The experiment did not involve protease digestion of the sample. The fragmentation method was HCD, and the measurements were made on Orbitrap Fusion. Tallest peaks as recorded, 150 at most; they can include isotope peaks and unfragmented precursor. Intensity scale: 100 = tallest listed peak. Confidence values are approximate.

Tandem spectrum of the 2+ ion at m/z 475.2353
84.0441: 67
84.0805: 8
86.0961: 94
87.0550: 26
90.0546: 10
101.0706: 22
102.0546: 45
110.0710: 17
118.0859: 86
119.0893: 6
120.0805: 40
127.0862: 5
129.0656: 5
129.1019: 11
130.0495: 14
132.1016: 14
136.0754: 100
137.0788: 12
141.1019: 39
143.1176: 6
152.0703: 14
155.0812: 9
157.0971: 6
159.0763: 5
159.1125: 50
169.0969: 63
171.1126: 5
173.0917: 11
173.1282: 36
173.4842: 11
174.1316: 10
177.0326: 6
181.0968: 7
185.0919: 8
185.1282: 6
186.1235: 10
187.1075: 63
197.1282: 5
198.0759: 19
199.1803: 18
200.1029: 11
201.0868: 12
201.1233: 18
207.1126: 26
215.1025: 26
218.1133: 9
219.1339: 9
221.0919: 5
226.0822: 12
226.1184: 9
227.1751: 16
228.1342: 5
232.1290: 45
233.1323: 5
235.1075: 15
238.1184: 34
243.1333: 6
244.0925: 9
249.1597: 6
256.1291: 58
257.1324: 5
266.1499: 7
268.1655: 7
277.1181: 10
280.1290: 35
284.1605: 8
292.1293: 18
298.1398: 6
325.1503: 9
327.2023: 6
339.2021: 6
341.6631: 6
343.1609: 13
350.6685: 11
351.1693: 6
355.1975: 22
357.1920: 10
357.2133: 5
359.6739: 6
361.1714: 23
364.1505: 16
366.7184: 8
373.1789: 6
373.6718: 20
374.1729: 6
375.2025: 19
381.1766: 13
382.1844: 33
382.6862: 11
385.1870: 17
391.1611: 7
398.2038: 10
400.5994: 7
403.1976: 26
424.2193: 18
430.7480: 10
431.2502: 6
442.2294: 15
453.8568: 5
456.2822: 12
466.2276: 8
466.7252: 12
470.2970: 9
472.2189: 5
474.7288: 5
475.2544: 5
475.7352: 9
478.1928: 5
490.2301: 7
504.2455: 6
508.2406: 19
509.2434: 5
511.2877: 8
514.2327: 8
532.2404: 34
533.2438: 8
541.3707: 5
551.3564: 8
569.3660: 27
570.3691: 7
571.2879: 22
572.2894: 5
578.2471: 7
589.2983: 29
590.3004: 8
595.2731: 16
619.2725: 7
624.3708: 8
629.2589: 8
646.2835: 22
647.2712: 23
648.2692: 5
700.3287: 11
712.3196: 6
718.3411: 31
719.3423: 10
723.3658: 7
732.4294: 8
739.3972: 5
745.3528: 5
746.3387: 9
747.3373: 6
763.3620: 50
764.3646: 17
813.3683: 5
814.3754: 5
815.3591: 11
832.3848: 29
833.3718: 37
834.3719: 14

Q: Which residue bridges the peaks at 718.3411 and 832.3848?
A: The gap is 114.0437, which matches asparagine (N), residue mass 114.0429.

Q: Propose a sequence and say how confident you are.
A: VSPASFENV
Match confidence: 0.99
Competing matches: none close

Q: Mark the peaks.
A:
- E-H2O immonium, 84.0441
- N immonium, 87.0550
- E immonium, 102.0546
- y1, 118.0859
- y1 iso1, 119.0893
- F immonium, 120.0805
- a2, 159.1125
- b2-H2O, 169.0969
- b2, 187.1075
- y2-NH3, 215.1025
- y2, 232.1290
- y2 iso1, 233.1323
- int SPA-H2O, 238.1184
- int SPA, 256.1291
- int SPA iso1, 257.1324
- b3-H2O, 266.1499
- b3, 284.1605
- a4, 327.2023
- y3-H2O, 343.1609
- b4, 355.1975
- y3, 361.1714
- int SFE, 364.1505
- int FEN, 391.1611
- int PASF, 403.1976
- b5-H2O, 424.2193
- b5, 442.2294
- prec-H2O^2+, 466.2276
- prec-NH3^2+, 466.7252
- int SFEN, 478.1928
- y4-H2O, 490.2301
- y4, 508.2406
- y4 iso1, 509.2434
- int PASFE, 532.2404
- int PASFE iso1, 533.2438
- b6-H2O, 571.2879
- b6-H2O iso1, 572.2894
- y5-NH3, 578.2471
- b6, 589.2983
- b6 iso1, 590.3004
- y5, 595.2731
- int PASFEN, 646.2835
- b7-H2O, 700.3287
- b7, 718.3411
- b7 iso1, 719.3423
- y7-H2O, 745.3528
- y7-NH3, 746.3387
- y7-NH3 iso1, 747.3373
- y7, 763.3620
- y7 iso1, 764.3646
- b8-H2O, 814.3754
- b8-NH3, 815.3591
- b8, 832.3848
- y8-NH3, 833.3718
- y8-NH3 iso1, 834.3719

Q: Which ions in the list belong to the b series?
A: b2, b3, b4, b5, b6, b7 and b8.

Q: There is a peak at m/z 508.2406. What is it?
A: The annotation at m/z 508.2406 is y4, which stands for the last 4 residues (FENV), charge 1+.

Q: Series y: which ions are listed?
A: y1, y2, y3, y4, y5 and y7.

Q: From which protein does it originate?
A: Ras-related C3 botulinum toxin substrate 1 (RAC1, P63000), residues 85 to 93 (shared; other genes: 1).